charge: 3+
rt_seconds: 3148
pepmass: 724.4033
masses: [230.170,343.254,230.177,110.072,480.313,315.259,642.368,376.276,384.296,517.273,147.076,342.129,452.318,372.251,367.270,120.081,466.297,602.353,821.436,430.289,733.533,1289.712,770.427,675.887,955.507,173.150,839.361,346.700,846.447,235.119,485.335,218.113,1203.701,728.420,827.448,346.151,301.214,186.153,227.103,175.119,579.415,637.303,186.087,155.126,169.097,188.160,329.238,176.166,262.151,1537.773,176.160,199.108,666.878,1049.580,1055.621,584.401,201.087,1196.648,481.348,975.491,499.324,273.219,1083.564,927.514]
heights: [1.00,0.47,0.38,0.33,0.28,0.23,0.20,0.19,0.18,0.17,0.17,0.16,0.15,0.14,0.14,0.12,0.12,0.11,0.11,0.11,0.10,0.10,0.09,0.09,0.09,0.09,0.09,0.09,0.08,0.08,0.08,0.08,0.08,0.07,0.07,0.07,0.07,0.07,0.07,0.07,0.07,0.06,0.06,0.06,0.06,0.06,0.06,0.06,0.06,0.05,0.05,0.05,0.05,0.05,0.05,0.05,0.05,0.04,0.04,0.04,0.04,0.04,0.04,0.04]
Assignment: (+229.16)-LHPEDFPEEDK(+229.16)K(+229.16) 0.99
Modifications: a TMT 6/10/11-plex tag on the N-terminus, a TMT 6/10/11-plex tag on K11 and a TMT 6/10/11-plex tag on K12
Elemental formula: C90[13C]12H158N19[15N]3O29
Matched intensity: 49%
Bond coverage: 6 of 11
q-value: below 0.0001
Protein match: NADH dehydrogenase [ubiquinone] 1 subunit C2 (NDUFC2, O95298)
Location: 95-106
Species: Homo sapiens
Precursor neutral mass: 2170.188 Da
Explained peaks:
230.170  whole tag
343.254  b1
110.072  imm. H
480.313  b2
315.259  a1
376.276  y1
342.129  PED internal
452.318  a2
367.270  y2^2
120.081  imm. F
602.353  y6^2
821.436  b5
733.533  y2
675.887  y7^2
846.447  y10^2
1203.701  y6
666.878  y7-18^2

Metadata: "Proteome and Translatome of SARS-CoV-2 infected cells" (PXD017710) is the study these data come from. The material is from Homo sapiens. Conditions of this sample: run type: fraction series; material: cells; fraction: 3. Enzymatic digestion was performed using trypsin. Precursors were fragmented using HCD; instrument: Q Exactive HF.